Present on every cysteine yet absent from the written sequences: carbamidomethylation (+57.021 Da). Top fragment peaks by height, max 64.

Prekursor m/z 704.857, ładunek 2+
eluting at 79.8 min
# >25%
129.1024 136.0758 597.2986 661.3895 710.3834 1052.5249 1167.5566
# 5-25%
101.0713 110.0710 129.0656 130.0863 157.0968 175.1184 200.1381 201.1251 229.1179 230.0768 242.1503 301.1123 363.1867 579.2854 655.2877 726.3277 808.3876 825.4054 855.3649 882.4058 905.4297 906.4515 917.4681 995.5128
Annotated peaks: no ion series assigned
Leading candidate: unidentified
Precursor neutral mass: 1407.699 Da

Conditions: Digest: trypsin. Mass spectrometer used: Q Exactive.